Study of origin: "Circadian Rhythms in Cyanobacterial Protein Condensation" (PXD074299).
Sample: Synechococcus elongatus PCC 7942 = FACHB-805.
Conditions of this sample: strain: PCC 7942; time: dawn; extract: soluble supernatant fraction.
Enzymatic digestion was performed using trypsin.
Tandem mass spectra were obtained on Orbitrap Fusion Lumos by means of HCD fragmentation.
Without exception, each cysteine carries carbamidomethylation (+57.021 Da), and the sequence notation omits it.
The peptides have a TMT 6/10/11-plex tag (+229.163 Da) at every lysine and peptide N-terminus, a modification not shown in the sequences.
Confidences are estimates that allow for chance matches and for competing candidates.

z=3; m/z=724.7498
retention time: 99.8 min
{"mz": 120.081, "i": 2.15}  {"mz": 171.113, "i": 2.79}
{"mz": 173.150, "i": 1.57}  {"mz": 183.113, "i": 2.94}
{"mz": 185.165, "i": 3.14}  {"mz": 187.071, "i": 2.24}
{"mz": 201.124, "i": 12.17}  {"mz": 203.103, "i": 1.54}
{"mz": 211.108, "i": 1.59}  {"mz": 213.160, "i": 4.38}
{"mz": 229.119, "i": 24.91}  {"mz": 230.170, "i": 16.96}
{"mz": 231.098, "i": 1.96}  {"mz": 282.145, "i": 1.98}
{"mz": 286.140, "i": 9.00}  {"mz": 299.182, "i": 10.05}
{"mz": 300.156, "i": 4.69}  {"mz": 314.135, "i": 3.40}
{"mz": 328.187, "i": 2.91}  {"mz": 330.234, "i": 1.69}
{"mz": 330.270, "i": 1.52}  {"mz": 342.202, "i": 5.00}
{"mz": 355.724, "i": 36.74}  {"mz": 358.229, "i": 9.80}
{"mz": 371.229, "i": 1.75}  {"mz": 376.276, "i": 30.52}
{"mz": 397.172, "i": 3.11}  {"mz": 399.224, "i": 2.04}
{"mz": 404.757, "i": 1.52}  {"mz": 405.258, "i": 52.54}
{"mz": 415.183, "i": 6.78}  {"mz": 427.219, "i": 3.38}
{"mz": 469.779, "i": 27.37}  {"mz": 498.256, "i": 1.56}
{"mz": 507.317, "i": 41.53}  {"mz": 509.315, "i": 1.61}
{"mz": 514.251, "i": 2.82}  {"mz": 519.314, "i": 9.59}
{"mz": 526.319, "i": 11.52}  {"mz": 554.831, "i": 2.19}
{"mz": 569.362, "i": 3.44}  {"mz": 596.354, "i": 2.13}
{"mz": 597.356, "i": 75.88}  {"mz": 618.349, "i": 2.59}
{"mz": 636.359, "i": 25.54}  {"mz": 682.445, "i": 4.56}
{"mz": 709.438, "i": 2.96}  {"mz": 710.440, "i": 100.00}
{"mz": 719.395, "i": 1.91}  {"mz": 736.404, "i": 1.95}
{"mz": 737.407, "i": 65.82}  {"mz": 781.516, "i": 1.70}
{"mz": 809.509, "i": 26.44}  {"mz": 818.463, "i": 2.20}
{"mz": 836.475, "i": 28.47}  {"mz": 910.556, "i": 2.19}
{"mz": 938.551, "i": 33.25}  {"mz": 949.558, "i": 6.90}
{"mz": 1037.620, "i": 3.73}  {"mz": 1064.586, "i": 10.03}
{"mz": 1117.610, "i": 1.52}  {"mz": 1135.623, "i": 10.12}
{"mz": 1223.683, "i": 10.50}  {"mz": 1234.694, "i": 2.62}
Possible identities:
  GAPAALVEVADLVTEMK	confident
Molecular formula: C91[13C]8H168N20[15N]2O29S; Precursor error: -0.1 ppm; Backbone bonds with an ion: 14 of 16; From protein: Cob(I)yrinic acid a,c-diamide adenosyltransferase (Synpcc7942_0957, Q31PN2); Residues: 180-196; Taxon: Synechococcus elongatus; Observed mass: 2171.228 Da; Order taken from the database: G1-A2, P3-A4
Fragment annotation: y1 = 376.276; y2 = 507.317; y3 = 636.359; y4 = 737.407; y5 = 836.475; y6 = 949.558; y7 = 1064.586; y8 = 1135.623; y9 = 1234.694; b2 = 358.229; b4 = 526.319; b5 = 597.356; b6 = 710.440; b7 = 809.509; b8 = 938.551; b9 = 1037.620; b11 = 1223.683; y3-H2O = 618.349; y4-H2O = 719.395; y5-H2O = 818.463; y8-H2O = 1117.610; a2 = 330.234; a5 = 569.362; a6 = 682.445; a7 = 781.516; a8 = 910.556; int. VA = 171.113; int. VT-H2O = 183.113; int. LV-CO = 185.165; int. AD = 187.071; int. VT = 201.124; int. TE-CO = 203.103; int. VE-H2O = 211.108; int. LV = 213.160; int. VE = 229.119; int. TE = 231.098; int. EVA-H2O = 282.145; int. VAD = 286.140; int. EVA = 300.156; int. VEV = 328.187; int. LVE = 342.202; int. VEVA = 399.224; int. EVAD = 415.183; cleaved tag = 230.170